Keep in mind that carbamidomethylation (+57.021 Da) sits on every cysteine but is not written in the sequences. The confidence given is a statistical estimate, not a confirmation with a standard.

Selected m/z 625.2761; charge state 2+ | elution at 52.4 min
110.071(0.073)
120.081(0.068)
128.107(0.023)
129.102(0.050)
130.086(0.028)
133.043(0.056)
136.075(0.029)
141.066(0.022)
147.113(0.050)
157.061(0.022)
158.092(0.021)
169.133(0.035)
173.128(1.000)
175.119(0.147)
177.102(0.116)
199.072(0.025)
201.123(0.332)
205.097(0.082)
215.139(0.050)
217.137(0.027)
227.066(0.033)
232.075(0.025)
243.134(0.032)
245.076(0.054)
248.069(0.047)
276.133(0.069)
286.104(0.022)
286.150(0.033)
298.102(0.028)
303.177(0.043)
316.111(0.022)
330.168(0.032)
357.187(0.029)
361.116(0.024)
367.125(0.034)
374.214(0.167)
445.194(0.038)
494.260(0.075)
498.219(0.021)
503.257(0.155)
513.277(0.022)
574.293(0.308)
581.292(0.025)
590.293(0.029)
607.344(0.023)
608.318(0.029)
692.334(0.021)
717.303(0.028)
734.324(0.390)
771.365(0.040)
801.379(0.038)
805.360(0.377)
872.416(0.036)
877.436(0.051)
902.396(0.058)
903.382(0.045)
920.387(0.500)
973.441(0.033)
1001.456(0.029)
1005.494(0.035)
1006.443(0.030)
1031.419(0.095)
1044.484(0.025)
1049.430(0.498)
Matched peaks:
- y1, 175.119
- y2, 303.177
- y3, 374.214
- y4, 503.257
- y5, 574.293
- y6, 734.324
- y7, 805.360
- y8, 920.387
- y9, 1049.430
- b2, 201.123
- b3, 330.168
- b4, 445.194
- y1-NH3, 158.092
- y2-NH3, 286.150
- y3-NH3, 357.187
- y6-NH3, 717.303
- y9-H2O, 1031.419
- b5-H2O, 498.219
- a2, 173.128
- int LE-CO, 215.139
- int ED-H2O, 227.066
- int AC, 232.075
- int LE, 243.134
- int ED, 245.076
- int EDA-H2O, 298.102
- int EDA, 316.111
- int CAE, 361.116
- immonium C(cam), 133.043
Candidate: SLEDACAEAQR
Certainty: 99%
Runners-up: none found
Mass error: -2.3 ppm
Bond coverage: 9 of 10
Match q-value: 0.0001
Probable second peptide in the scan: SCEAGYSPSYK, 2+, precursor 624.76. Ions: y1 147.113, b2 248.069, y4 494.260, y5 581.292, y7 801.379, y8 872.416, y9 1001.456

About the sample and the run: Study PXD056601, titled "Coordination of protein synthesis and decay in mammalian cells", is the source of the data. Species sampled: Mus musculus. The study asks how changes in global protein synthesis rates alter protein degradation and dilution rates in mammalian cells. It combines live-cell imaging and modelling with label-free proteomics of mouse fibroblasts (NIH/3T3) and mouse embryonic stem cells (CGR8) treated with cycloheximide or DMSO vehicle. Cleaved with trypsin. Recorded with HCD fragmentation (instrument: Orbitrap Exploris 480).